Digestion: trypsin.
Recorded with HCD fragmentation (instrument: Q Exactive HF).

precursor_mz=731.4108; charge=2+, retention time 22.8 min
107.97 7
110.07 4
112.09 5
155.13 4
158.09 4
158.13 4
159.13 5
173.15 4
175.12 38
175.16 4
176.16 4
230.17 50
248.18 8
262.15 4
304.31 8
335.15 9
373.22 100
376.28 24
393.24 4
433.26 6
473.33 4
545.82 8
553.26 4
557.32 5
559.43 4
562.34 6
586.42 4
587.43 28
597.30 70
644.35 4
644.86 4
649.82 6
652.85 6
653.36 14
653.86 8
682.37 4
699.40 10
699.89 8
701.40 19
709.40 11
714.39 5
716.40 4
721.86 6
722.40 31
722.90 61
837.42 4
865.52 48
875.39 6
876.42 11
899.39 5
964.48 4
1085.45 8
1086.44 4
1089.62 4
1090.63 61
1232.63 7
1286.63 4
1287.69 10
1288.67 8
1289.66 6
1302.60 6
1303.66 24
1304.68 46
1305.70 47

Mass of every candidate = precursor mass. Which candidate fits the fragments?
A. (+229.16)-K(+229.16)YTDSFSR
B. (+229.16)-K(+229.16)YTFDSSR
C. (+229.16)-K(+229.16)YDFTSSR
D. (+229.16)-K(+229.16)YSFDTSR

Best fit: C
Number of matched b and y ions: 6 for A, 7 for B, 9 for C and 6 for D.

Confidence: 98%
Fragment annotation:
immonium R-NH3	112.09
y1-NH3	158.09
y1	175.12
intact tag	230.17
y2	262.15
b5++	557.32
a1	559.43
b1	587.43
y5	597.30
b7++	644.35
b7++ M+1	644.86
p-H2O++	722.40
p-NH3++	722.90
b3	865.52
y7	875.39
b7	1287.69